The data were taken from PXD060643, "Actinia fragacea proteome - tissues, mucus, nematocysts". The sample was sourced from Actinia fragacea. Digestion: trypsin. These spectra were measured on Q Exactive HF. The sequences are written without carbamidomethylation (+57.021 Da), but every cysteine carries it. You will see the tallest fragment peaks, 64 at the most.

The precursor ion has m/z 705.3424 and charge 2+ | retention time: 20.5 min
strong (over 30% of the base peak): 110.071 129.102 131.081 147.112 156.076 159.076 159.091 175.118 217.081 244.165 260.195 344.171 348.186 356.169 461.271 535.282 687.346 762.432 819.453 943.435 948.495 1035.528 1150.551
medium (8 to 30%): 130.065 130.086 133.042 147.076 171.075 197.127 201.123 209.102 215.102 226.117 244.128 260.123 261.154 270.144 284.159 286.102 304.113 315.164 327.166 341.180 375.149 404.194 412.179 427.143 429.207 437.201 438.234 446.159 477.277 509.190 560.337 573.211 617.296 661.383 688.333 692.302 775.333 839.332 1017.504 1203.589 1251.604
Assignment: SATDSEGTTVLSNK
Assignment confidence: very strong, 99%
Modifications: none | Precursor error: +1.5 ppm | Intensity explained: 45% | Backbone bonds with an ion: 12 of 13 | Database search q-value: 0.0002 | Protein match: Dolichyl-diphosphooligosaccharide--protein glycosyltransferase subunit 2 (LOC116290094, A0A6P8HJS3) | Protein positions: 309-322 | Precursor neutral mass: 1408.670 Da | Cleavage: one end was not made by the enzyme
Fragment annotation: y1 147.112 | y2 261.154 | y3 348.186 | y4 461.271 | y5 560.337 | y6 661.383 | y7 762.432 | y8 819.453 | y9 948.495 | y10 1035.528 | y11 1150.551 | y12 1251.604 | b2 159.076 | b3 260.123 | b4 375.149 | y1-H2O 129.102 | y1-NH3 130.086 | y2-NH3 244.128 | y12-H2O(2+) 617.296 | b6-H2O 573.211 | a2 131.081 | int. TDS-H2O 286.102 | int. TDS 304.113 | int. LSN 315.164